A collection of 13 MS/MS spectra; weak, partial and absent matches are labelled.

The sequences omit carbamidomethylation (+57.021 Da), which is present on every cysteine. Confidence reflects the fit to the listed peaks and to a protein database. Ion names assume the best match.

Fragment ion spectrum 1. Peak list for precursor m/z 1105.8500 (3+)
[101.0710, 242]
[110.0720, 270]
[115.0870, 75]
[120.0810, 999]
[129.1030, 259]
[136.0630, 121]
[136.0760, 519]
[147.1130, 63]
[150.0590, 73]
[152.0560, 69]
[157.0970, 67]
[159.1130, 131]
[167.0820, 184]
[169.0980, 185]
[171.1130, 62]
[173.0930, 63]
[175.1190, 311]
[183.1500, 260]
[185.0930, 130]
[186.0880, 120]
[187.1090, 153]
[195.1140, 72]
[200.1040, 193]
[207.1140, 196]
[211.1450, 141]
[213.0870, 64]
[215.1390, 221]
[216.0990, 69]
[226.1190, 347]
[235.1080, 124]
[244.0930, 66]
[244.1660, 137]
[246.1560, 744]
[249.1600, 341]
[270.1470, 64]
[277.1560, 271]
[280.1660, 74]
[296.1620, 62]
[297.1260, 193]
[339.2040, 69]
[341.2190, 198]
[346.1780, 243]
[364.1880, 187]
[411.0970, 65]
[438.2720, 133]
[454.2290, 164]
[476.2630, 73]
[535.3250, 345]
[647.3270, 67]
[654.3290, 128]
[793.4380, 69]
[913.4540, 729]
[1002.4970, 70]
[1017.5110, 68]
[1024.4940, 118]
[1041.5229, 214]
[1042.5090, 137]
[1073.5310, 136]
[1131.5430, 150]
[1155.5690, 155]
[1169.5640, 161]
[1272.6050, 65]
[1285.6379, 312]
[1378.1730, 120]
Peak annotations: y1 (175.1190), y2 (246.1560), y8 (913.4540), y9 (1041.5229), y10 (1169.5640), b2 (277.1560), b3 (364.1880), y9-NH3 (1024.4940), y21-H3PO4++ (1155.5690), y23-H3PO4++ (1285.6379), y25-H3PO4++ (1378.1730), b3-H2O (346.1780), a2 (249.1600), immonium Q (101.0710), immonium H (110.0720), immonium Y (136.0760)
Matches:
- IYSVGQPYPPRLS[+79.9663]PDTSAHQQPAQQQDAR, probability 60%
- IYSVGQPYPPRLSPDTS[+79.9663]AHQQPAQQQDAR, probability 20%
- IYSVGQPYPPRLSPDT[+79.9663]SAHQQPAQQQDAR, probability 10%
The doubt is over which residue is modified.
From protein: protein-tyrosine-phosphatase (NCU05364, Q1K8L1)

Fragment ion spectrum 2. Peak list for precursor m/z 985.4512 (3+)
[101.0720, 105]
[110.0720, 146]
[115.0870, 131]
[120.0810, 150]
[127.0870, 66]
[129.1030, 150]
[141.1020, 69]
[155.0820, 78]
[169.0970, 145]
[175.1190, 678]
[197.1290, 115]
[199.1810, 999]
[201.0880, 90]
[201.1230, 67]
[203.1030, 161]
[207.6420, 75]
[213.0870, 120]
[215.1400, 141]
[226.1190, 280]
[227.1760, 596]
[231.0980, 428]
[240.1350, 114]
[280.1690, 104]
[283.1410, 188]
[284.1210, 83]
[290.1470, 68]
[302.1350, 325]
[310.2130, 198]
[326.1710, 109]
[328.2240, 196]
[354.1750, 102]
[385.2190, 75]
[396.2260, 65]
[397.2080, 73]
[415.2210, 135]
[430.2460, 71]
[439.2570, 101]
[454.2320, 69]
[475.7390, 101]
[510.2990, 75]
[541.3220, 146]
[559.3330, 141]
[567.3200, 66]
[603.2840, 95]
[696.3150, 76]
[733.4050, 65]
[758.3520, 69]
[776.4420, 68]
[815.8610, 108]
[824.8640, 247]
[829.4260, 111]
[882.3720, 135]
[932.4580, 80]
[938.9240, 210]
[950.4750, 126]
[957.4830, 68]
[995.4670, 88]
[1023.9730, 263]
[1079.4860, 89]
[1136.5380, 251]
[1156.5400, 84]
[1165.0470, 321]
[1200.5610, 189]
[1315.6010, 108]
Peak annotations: y1 (175.1190), y2 (290.1470), y4 (559.3330), y4++ (280.1690), y7 (950.4750), y7++ (475.7390), b2 (227.1760), b3 (328.2240), y3-H2O (385.2190), y4-H2O (541.3220), y7-H2O (932.4580), y10-H3PO4++ (603.2840), y12-H3PO4++ (696.3150), y14-H3PO4++ (824.8640), y15-H3PO4++ (882.3720), y16-H3PO4++ (938.9240), y17-H3PO4++ (995.4670), y18-H3PO4++ (1023.9730), y20-H3PO4++ (1136.5380), y21-H3PO4++ (1165.0470), y22-H3PO4++ (1200.5610), y24-H3PO4++ (1315.6010), b3-H2O (310.2130), b4-H2O (439.2570), b5-H2O (510.2990), b6-H2O (567.3200), a2 (199.1810), GP-CO internal (127.0870), GP internal (155.0820), LT-H2O internal (197.1290), EA internal (201.0880), TE-CO internal (203.1030), TE-H2O internal (213.0870), LT internal (215.1400), PQ internal (226.1190), TE internal (231.0980), GPQ internal (283.1410), TEA internal (302.1350), PQGL internal (396.2260), LTEA internal (415.2210), immonium Q (101.0720), immonium F (120.0810)
Matches:
- LLTEAGPQGLLDEQGEAS[+79.9663]DFEDRIDR, probability 99%
Modified residues: phosphorylation on S18 | Monoisotopic mass: 2953.3342 Da | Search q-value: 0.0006 | From protein: Periodic tryptophan protein 2 homolog (B18D24.40, Q9C270) | Order not fixed by the main ion series: E4-D19, F20-D22, R23-I24

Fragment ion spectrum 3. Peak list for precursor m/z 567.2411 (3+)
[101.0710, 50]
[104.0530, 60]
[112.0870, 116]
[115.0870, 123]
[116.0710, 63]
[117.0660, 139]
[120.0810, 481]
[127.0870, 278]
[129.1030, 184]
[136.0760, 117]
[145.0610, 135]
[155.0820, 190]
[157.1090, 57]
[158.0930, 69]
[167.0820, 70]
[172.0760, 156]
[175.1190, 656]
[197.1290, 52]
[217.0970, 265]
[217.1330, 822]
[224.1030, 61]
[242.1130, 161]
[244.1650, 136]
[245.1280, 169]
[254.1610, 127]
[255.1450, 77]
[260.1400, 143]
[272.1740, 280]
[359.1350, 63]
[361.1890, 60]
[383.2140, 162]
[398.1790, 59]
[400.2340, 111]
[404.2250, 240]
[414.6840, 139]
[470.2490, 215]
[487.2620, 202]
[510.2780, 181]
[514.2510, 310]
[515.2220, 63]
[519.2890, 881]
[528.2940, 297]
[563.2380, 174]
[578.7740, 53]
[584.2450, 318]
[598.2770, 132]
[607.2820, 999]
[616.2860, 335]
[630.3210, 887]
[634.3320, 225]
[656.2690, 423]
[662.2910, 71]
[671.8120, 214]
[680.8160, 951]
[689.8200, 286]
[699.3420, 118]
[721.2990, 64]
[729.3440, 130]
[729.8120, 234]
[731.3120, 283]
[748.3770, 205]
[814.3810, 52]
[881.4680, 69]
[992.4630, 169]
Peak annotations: y1 (175.1190), y3 (404.2250), y5 (630.3210), y9++ (563.2380), y11++ (656.2690), b2 (145.0610), b3 (242.1130), y1-H2O (157.1090), y1-NH3 (158.0930), y6-H3PO4 (699.3420), y9-H3PO4++ (514.2510), y10-H3PO4++ (578.7740), y11-H3PO4++ (607.2820), y12-H3PO4++ (680.8160), y13-H3PO4++ (729.3440), b3-H2O (224.1030), a2 (117.0660), GP-CO internal (127.0870), GP internal (155.0820), PF-CO internal (217.1330), PF internal (245.1280), immonium Q (101.0710), immonium R-NH3 (112.0870), immonium F (120.0810)
Matches:
- SGPFGEGRDS[+79.9663]PETQR, probability 99%
Modified residues: phosphorylation on S10 | Monoisotopic mass: 1698.6999 Da | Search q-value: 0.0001 | From protein: Uncharacterized protein (NCU00420, U9WH02) | Order not fixed by the main ion series: S1-G2, G5-E6, G7-S10, P11-E12, T13-Q14

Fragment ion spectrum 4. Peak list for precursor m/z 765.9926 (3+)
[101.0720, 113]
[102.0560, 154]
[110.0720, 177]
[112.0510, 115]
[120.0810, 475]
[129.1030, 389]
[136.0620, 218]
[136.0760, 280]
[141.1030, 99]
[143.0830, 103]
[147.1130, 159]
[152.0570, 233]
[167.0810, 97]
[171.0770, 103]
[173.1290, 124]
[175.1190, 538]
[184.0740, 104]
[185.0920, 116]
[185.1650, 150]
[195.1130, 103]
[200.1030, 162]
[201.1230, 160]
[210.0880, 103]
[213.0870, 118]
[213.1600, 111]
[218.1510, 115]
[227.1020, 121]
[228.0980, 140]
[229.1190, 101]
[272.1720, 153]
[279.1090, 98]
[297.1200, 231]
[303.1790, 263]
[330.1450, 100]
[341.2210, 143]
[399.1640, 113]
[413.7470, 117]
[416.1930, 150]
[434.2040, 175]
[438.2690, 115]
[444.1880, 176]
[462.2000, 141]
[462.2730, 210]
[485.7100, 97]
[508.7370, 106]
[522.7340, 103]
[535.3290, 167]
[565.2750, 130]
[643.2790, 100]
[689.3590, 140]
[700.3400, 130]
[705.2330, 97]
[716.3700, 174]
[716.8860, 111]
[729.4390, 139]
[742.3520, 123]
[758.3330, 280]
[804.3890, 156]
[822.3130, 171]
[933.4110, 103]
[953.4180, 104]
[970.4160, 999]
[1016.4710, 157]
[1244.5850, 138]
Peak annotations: y1 (147.1130), y3 (341.2210), y4 (438.2690), y5 (535.3290), y7 (729.4390), y1-H2O (129.1030), immonium Q (101.0720)
Matches:
- DSRRSSSQS[+79.9663]S[+79.9663]DDVPPPPPPK, probability 10%
- DS[+79.9663]RRSSSQS[+79.9663]SDDVPPPPPPK, probability 5%
- DS[+79.9663]RRSSSQSS[+79.9663]DDVPPPPPPK, probability 5%
- DSRRSSS[+79.9663]QS[+79.9663]SDDVPPPPPPK, probability 5%
- other, probability 75%
The doubt is over which residue is modified.

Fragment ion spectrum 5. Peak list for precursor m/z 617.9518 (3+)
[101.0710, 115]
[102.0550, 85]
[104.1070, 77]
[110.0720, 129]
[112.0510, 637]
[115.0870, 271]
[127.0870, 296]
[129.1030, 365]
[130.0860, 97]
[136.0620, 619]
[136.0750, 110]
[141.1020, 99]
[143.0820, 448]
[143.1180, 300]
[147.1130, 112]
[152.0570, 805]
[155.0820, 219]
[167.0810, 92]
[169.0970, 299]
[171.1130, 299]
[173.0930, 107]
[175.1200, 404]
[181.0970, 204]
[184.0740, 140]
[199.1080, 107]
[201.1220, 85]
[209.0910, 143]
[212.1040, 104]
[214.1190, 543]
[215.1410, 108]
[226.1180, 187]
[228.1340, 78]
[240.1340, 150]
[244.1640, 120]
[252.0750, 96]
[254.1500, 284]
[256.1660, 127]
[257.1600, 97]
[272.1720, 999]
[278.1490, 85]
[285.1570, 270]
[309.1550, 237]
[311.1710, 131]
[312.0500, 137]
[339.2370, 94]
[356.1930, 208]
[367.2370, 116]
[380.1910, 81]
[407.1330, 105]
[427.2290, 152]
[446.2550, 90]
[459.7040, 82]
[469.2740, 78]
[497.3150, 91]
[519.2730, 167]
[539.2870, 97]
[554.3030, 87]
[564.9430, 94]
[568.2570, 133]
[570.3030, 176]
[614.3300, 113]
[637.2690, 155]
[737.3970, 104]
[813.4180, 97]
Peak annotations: y1 (175.1200), y2 (272.1720), y5 (637.2690), b2 (143.0820), b3 (214.1190), b4 (285.1570), b5 (356.1930), b6 (427.2290), y5-H3PO4 (539.2870), y7-H3PO4 (737.3970), y8-H3PO4++ (459.7040), a2 (115.0870), a4 (257.1600), AAL internal (256.1660), PQT[+79.9663] internal (407.1330), immonium Q (101.0710)
Matches:
- AAAAAALAPQT[+79.9663]PTPST[+79.9663]PR, probability 65%
- AAAAAALAPQT[+79.9663]PTPS[+79.9663]TPR, probability 25%
The doubt is over which residue is modified.
From protein: Kinesin-like protein KIF22 (NCU05028, Q7RX60)

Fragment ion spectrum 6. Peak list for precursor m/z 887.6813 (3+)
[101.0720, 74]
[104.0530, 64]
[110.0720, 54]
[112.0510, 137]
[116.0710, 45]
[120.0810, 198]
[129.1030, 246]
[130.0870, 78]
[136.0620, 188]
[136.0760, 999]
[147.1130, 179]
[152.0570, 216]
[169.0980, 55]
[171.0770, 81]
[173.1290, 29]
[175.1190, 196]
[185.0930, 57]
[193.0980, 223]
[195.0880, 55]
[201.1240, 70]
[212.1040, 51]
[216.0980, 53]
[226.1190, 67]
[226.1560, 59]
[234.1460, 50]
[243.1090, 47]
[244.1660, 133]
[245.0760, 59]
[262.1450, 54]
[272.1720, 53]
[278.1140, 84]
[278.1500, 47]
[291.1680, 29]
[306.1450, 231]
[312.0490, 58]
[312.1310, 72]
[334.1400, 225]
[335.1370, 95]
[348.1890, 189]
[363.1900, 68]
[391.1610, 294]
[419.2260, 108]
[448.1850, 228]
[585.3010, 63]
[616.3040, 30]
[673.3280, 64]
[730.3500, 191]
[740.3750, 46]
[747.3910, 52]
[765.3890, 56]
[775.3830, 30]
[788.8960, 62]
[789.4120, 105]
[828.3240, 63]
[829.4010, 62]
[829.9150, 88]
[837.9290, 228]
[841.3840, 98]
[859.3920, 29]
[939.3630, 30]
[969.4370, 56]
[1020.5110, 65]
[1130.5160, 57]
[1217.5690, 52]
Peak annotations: y1 (147.1130), y2 (234.1460), y3 (291.1680), y4 (348.1890), y5 (419.2260), y9 (828.3240), b2 (171.0770), b3 (334.1400), b4 (391.1610), b5 (448.1850), y1-H2O (129.1030), y1-NH3 (130.0870), y7-H3PO4 (616.3040), y8-H3PO4 (673.3280), y9-H3PO4 (730.3500), y10-NH3 (939.3630), y13-H3PO4 (1130.5160), y14-H3PO4 (1217.5690), a3 (306.1450), SQ internal (216.0980), QGG internal (243.1090), GYG internal (278.1140), GYGG internal (335.1370), immonium Q (101.0720), immonium M (104.0530), immonium F (120.0810), immonium Y (136.0760)
Matches:
- [+42.0106]-AGYGGYGGGDGGGFMSGSQQGGS[+79.9663]QAGGSK, probability 99%
Modified residues: acetylation on the N-terminus and phosphorylation on S23 | Monoisotopic mass: 2660.0235 Da | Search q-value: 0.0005 | From protein: Replication protein A-2 (rpa-2, Q7S8S2) | Order not fixed by the main ion series: A1-G2, Y6-Q20, G21-Q24

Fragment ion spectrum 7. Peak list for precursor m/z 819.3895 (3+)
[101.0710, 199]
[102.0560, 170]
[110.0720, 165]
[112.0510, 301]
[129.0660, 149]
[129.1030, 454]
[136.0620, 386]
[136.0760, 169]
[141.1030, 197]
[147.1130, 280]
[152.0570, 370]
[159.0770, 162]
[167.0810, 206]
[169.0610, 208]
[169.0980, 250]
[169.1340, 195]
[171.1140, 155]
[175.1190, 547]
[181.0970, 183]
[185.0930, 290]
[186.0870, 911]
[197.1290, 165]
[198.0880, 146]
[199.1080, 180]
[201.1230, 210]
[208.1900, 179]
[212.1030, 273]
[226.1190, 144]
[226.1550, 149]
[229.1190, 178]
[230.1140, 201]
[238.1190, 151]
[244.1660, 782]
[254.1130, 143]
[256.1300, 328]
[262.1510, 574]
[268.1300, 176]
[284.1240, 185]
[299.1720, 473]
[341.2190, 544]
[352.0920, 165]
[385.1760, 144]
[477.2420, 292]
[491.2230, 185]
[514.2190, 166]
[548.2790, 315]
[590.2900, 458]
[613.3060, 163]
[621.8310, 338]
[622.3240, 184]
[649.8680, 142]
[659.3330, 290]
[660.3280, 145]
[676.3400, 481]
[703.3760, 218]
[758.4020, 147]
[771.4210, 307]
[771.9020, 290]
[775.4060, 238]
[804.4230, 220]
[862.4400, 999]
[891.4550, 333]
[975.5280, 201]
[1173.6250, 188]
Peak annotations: y1 (175.1190), y4 (477.2420), y5 (548.2790), y6 (676.3400), y7 (775.4060), y8 (862.4400), y9 (975.5280), y11 (1173.6250), b2 (186.0870), b3 (299.1720), y12-H3PO4++ (621.8310), b2-NH3 (169.0610), ASA-H2O internal (212.1030), ASA internal (230.1140), PSS[+79.9663] internal (352.0920), immonium Q (101.0710)
Matches:
- GQLMASAATTPSS[+79.9663]PTISVQASTNR, probability 55%
- GQLMASAATT[+79.9663]PSSPTISVQASTNR, probability 15%
- GQLMASAATTPS[+79.9663]SPTISVQASTNR, probability 10%
- GQLMAS[+79.9663]AATTPSSPTISVQASTNR, probability 10%
- other, probability 10%
The doubt is over which residue is modified.
From protein: 6-phosphofructo-2-kinase (NCU01728, V5INJ7)

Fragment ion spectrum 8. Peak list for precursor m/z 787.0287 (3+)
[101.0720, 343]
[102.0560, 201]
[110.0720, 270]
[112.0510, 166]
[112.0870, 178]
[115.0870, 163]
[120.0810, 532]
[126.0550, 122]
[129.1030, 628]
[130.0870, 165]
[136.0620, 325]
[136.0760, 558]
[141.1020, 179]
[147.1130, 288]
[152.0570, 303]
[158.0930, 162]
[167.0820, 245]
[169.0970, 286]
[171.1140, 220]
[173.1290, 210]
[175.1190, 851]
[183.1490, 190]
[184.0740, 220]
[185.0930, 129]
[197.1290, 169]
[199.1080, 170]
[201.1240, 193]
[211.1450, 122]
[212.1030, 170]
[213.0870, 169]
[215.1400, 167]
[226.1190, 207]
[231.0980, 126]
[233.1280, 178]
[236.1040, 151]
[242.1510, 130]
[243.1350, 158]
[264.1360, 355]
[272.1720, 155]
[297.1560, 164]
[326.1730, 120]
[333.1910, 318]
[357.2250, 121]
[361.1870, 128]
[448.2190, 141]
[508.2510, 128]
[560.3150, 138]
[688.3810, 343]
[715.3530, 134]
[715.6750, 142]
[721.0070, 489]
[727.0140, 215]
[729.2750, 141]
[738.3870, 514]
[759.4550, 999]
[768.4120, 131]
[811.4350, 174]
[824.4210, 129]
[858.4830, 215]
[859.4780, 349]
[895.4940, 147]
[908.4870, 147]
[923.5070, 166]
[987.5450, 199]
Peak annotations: y1 (175.1190), y7 (811.4350), y8 (908.4870), b2 (169.0970), b8 (824.4210), b9 (923.5070), y1-NH3 (158.0930), y9-H2O (987.5450), a2 (141.1020), immonium E (102.0560), immonium R-NH3 (112.0870)
Matches:
- APSRLPDSVPS[+79.9663]S[+79.9663]PPPEEPLAR, probability 85%
- other, probability 15%
Modified residues: phosphorylation on S11 and phosphorylation on S12 | Monoisotopic mass: 2358.0658 Da | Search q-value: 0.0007 | From protein: Chromatin remodeling factor 5-1 (crf5-1, Q7SAC4) | Order not fixed by the main ion series: A1-P2, S3-S8, P10-P13, P15-A20

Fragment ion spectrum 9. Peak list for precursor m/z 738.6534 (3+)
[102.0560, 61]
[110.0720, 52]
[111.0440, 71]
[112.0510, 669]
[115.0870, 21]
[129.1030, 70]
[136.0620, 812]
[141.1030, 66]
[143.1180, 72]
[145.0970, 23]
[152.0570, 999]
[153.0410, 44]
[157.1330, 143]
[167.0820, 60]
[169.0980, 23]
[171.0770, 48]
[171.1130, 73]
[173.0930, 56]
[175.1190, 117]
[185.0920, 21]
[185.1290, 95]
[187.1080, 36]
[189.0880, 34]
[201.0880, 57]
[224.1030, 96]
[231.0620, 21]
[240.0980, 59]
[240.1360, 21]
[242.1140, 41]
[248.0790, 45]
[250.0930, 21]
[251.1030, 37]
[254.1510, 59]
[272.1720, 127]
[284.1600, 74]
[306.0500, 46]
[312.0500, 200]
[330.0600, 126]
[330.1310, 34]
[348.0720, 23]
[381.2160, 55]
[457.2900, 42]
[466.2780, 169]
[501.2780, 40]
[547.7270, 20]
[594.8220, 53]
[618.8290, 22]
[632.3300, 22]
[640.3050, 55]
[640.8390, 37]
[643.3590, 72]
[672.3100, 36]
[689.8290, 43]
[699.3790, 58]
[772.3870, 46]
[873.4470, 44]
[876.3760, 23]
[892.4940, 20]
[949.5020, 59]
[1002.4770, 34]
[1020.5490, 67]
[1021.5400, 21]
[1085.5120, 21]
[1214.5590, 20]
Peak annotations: y1 (175.1190), y2 (272.1720), y4 (457.2900), y6 (643.3590), y7 (772.3870), y8 (873.4470), y9 (1002.4770), b2 (185.1290), y10-H3PO4 (1085.5120), y11-H3PO4 (1214.5590), y12-H3PO4++ (672.3100), b3-H2O (254.1510), a2 (157.1330), immonium E (102.0560)
Matches:
- LASTAEEAEET[+79.9663]ETEGEGKPR, probability 80%
- LAS[+79.9663]TAEEAEETETEGEGKPR, probability 5%
- other, probability 15%
The doubt is over which residue is modified.
From protein: Kinase (NCU03546, Q1K5C9)

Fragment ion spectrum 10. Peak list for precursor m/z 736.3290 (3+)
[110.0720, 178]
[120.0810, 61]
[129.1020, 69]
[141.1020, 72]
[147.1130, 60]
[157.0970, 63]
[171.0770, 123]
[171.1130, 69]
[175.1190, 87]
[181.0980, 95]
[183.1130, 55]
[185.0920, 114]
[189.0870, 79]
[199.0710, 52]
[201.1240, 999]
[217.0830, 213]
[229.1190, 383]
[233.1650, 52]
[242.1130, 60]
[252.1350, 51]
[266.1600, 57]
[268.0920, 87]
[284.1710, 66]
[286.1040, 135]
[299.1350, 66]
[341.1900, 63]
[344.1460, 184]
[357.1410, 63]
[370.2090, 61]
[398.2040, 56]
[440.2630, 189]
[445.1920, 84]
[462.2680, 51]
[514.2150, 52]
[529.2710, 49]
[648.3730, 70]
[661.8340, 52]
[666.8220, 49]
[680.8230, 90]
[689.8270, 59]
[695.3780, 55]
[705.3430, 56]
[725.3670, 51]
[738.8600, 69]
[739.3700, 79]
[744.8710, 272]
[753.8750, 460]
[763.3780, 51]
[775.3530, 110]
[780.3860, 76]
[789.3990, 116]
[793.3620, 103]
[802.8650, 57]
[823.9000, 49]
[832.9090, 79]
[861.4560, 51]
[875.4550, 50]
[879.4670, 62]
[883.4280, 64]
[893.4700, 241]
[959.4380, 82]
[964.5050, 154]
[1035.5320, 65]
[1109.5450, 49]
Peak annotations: y1 (147.1130), y2 (284.1710), y3 (341.1900), y5 (529.2710), y17++ (802.8650), b2 (229.1190), b3 (344.1460), b4 (445.1920), y1-H2O (129.1020), y2-H2O (266.1600), y12-H3PO4 (1109.5450), y15-H3PO4++ (661.8340), y16-H3PO4++ (705.3430), y17-H3PO4++ (753.8750), y18-H3PO4++ (789.3990), y19-H3PO4++ (832.9090), y20-H3PO4++ (883.4280), b5-H2O (514.2150), a2 (201.1240), GV internal (157.0970), TS-H2O internal (171.0770), PS internal (185.0920), TS internal (189.0870), DT-H2O internal (199.0710), DT internal (217.0830), PSG internal (242.1130), PSGG internal (299.1350), PSGGV internal (398.2040), immonium H (110.0720)
Matches:
- DLDTSAPSGGVGGGRPSS[+79.9663]STGHK, probability 50%
- DLDTSAPSGGVGGGRPS[+79.9663]SSTGHK, probability 40%
The doubt is over which residue is modified.
From protein: Glycine rich protein (het-c, Q7RW88)

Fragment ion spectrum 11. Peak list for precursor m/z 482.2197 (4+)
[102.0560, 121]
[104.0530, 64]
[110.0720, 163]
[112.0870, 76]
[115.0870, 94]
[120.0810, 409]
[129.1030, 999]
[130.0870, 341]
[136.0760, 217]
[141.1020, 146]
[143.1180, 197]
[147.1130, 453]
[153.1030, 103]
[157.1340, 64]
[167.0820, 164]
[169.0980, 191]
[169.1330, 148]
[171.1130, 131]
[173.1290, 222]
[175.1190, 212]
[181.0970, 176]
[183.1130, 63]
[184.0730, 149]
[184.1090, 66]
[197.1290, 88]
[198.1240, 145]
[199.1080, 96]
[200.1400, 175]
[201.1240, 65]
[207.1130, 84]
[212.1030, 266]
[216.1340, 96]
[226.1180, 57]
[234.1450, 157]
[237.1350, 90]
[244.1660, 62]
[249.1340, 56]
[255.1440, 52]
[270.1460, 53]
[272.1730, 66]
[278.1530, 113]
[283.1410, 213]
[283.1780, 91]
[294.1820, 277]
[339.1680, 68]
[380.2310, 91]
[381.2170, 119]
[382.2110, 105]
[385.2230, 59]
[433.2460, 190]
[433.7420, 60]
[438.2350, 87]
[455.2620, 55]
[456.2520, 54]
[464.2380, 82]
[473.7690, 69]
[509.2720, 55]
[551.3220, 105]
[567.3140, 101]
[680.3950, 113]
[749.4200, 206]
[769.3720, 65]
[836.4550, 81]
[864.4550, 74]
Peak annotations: y1 (147.1130), y2 (278.1530), b2 (200.1400), y1-H2O (129.1030), y1-NH3 (130.0870), b2-NH3 (183.1130), b3-H3PO4 (283.1780), b4-H3PO4 (380.2310), b5-H3PO4 (509.2720), b5-H3PO4++ (255.1440), immonium E (102.0560), immonium M (104.0530)
Matches:
- KAT[+79.9663]PEPAIGDDKDTEMK, probability 85%
- other, probability 15%
Modified residues: phosphorylation on T3 | Monoisotopic mass: 1924.8489 Da | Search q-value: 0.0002 | From protein: RanBD1 domain-containing protein (NCU16888, V5IPH6) | Order not fixed by the main ion series: K1-A2, T3-E15

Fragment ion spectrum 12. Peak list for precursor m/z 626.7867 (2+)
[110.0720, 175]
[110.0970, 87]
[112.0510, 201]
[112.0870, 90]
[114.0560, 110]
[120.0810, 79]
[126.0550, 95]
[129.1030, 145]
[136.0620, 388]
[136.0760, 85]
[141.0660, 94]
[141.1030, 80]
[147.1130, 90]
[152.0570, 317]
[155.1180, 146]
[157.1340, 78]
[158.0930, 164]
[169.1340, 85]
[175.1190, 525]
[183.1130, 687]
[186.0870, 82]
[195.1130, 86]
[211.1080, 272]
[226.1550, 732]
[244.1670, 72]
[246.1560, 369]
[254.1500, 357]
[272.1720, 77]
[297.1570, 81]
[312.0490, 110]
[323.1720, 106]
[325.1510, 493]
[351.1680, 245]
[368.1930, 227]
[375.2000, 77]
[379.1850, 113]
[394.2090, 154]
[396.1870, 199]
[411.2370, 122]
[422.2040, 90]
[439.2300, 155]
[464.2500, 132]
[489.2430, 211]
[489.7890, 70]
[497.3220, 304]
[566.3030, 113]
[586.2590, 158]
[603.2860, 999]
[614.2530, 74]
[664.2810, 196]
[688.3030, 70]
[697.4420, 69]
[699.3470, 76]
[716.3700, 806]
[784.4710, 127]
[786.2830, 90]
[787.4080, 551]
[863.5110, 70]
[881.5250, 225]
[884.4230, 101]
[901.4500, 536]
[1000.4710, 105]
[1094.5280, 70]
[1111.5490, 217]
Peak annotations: y1 (175.1190), y2 (246.1560), y3 (375.2000), y4 (489.2430), y5 (603.2860), y6 (716.3700), y7 (787.4080), y7++ (394.2090), y8 (901.4500), y1-NH3 (158.0930), y5-NH3 (586.2590), y6-NH3 (699.3470), y8-NH3 (884.4230), b2-H3PO4 (141.0660), b3-H3PO4 (254.1500), b4-H3PO4 (368.1930), b5-H3PO4 (439.2300), NA internal (186.0870), immonium R-NH3 (112.0870)
Matches:
- AS[+79.9663]LNALNNEAR, probability 99%
Modified residues: phosphorylation on S2 | Monoisotopic mass: 1251.5609 Da | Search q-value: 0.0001 | From protein: Uncharacterized protein (NCU01881, V5IQP0) | Order not fixed by the main ion series: A1-L3

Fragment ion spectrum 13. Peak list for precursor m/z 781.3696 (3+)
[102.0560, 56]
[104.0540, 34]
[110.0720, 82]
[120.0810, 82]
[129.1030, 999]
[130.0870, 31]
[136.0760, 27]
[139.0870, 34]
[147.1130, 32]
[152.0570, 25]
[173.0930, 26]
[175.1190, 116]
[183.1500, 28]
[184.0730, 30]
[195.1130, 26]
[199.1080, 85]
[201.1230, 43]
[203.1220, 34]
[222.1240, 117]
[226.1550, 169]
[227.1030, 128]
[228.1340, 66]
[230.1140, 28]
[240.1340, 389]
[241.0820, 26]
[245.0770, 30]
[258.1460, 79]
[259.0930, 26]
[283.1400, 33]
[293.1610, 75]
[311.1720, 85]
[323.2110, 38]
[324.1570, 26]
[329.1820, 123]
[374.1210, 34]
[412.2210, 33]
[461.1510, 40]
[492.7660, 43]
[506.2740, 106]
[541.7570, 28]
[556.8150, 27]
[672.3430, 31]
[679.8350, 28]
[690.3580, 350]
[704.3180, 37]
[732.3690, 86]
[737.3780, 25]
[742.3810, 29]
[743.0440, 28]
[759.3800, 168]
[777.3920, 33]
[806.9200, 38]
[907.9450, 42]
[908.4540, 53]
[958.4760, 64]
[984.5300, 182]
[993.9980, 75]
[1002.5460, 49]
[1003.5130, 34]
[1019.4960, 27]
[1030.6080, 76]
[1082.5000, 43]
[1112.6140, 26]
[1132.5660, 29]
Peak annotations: y1 (175.1190), y4 (506.2740), y6 (690.3580), y9 (1082.5000), y9++ (541.7570), b2 (258.1460), b3 (329.1820), y6-H2O (672.3430), y7-H3PO4 (759.3800), y9-H3PO4 (984.5300), y9-H3PO4++ (492.7660), y10-H3PO4 (1112.6140), y10-H3PO4++ (556.8150), y14-H3PO4++ (806.9200), y16-H3PO4++ (907.9450), y17-H3PO4++ (958.4760), y18-H3PO4++ (993.9980), b2-H2O (240.1340), b3-H2O (311.1720), b4-H2O (412.2210), a1 (102.0560), AT internal (173.0930), KP internal (226.1550), EE-H2O internal (241.0820), DE internal (245.0770), EE internal (259.0930), DEE internal (374.1210), SDEE internal (461.1510), immonium F (120.0810), y16-H3PO4++ isotope (908.4540)
Matches:
- EKATSDEEIEKPKS[+79.9663]PSPFSR, probability 98%
Modified residues: phosphorylation on S14 | Monoisotopic mass: 2341.0839 Da | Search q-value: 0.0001 | From protein: PH domain-containing protein (NCU00935, Q7SFB2) | Order not fixed by the main ion series: E1-K2, T4-K11, P12-S14, P15-S16, P17-S19

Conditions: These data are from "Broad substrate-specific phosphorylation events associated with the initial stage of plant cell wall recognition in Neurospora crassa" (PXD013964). The sample comes from Neurospora crassa. The digestion used trypsin. Which instrument? Q Exactive.